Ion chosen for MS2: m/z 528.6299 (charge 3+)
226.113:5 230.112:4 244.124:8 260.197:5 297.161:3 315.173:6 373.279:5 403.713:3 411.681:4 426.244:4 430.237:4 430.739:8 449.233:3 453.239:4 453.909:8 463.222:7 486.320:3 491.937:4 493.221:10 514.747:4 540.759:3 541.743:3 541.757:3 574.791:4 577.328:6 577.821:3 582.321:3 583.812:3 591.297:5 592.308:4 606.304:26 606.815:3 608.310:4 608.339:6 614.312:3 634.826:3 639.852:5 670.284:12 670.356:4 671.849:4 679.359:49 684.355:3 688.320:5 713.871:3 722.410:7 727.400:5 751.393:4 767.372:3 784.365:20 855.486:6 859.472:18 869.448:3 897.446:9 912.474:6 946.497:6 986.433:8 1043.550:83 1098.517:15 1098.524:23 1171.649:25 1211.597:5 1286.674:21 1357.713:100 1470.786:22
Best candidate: LIADKPSHGYELIK (prob. 0.99)
Elemental formula: C73H118N18O21
Monoisotopic mass: 1582.8719 Da
Error: -2.5 ppm
Bonds covered: 10 of 13
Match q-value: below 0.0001
Protein: PadR-family transcriptional regulator (CCNA_03805, A0A0H3CG28)
Location: 57-70
Precursor neutral mass: 1582.868 Da
Order not fixed by the main ion series: G9-E11, I13-K14
Fragment ions: 260.20 -> y2 | 373.28 -> y3 | 430.24 -> y7++ | 453.24 -> y12+++ | 463.22 -> internal-GYEL | 577.33 -> y10-H2O++ | 577.82 -> y10-NH3++ | 606.30 -> b11++ | 670.36 -> y12-H2O++ | 679.36 -> y12++ | 722.41 -> y6 | 859.47 -> y7 | 946.50 -> y8 | 1043.55 -> y9 | 1171.65 -> y10 | 1211.60 -> b11 | 1286.67 -> y11 | 1357.71 -> y12 | 1470.79 -> y13

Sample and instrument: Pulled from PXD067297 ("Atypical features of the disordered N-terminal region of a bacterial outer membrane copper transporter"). The biological material was derived from Caulobacter vibrioides NA1000. The sample: strain: NA1000; medium: PYE. For digestion, trypsin was used. The mass spectrometer used for acquisition was timsTOF Pro.